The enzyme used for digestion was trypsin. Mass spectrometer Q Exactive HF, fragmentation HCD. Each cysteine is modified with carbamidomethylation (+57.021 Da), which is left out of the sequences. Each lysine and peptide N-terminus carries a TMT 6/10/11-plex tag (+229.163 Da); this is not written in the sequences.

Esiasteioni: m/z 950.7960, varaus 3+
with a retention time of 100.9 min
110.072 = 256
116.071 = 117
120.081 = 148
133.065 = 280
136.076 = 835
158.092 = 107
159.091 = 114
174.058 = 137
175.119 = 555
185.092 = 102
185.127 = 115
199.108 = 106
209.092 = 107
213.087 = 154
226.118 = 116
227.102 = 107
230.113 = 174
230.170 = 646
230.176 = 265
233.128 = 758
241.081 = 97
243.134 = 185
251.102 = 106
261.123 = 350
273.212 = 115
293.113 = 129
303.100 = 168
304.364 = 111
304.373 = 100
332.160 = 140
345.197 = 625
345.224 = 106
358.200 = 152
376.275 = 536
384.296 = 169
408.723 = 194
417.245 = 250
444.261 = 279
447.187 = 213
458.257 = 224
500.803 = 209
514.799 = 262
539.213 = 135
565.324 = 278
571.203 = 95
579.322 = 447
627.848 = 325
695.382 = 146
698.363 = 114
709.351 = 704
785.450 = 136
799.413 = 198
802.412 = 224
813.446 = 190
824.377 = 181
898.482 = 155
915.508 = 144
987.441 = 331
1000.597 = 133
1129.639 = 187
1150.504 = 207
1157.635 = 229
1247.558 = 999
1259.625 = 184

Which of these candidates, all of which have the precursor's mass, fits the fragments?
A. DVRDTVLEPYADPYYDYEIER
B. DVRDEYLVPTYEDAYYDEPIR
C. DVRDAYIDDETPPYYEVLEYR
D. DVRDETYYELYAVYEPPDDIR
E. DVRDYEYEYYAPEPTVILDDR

A, which is DVRDTVLEPYADPYYDYEIER. Matches among the b and y ions: 18 for A, 4 for B, 4 for C, 4 for D and 4 for E.

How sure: 99%
Peaks accounted for: 175.119 = y1; 417.245 = y3; 709.351 = y5; 824.377 = y6; 987.441 = y7; 1150.504 = y8; 1247.558 = y9; 345.197 = b1; 444.261 = b2; 358.200 = b4++; 408.723 = b5++; 915.508 = b6; 458.257 = b6++; 514.799 = b7++; 1157.635 = b8; 579.322 = b8++; 627.848 = b9++; 802.412 = b12++; 158.092 = y1-NH3; 698.363 = b4-NH3; 799.413 = b5-NH3; 898.482 = b6-NH3; 1129.639 = a8; 185.092 = internal DP-CO; 199.108 = internal EP-CO; 209.092 = internal EP-H2O; 213.087 = internal DP; 227.102 = internal EP; 233.128 = internal PY-CO; 243.134 = internal LE; 261.123 = internal PY; 293.113 = internal YE; 332.160 = internal PYA; 447.187 = internal PYAD; 539.213 = internal DPYY; 571.203 = internal YDYE; 136.076 = imm. Y; 230.170 = tag ion